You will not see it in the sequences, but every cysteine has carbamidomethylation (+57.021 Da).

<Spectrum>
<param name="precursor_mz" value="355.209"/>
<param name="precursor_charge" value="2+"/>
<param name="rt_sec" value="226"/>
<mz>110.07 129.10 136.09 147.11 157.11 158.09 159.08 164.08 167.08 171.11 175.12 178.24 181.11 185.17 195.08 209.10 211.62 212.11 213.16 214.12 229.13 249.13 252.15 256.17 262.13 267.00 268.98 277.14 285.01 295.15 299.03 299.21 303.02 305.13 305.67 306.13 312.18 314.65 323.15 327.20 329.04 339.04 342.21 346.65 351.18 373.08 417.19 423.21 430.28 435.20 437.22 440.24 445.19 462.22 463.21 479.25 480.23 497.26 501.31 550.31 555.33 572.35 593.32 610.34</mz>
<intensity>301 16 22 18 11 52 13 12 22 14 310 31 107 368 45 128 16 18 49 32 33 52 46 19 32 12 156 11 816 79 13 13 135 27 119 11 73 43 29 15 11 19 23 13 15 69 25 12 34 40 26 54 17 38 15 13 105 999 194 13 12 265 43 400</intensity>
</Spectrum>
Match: HAAALAR [98%]
Molecular formula: C30H52N12O8; Intensity explained: 28%; Bond coverage: 5 of 6; Observed mass: 708.403 Da
Annotated peaks:
110.07	imm. H
157.11	y(1)-H2O
158.09	y(1)-NH3
175.12	y(1)
181.11	a(2)
209.10	b(2)
214.12	AAA internal
229.13	y(2)-NH3
252.15	a(3)
256.17	AAL internal
262.13	b(3)-H2O
327.20	AAAL internal
342.21	y(3)-NH3
351.18	b(4)
430.28	y(4)
501.31	y(5)
555.33	y(6)-NH3
572.35	y(6)

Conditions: Sample source (organism): Moorella thermoacetica ATCC 39073. The sample: strain: ATCC 39073. Cleavage enzyme: trypsin. Note that the data were acquired on Orbitrap Fusion Lumos with HCD fragmentation.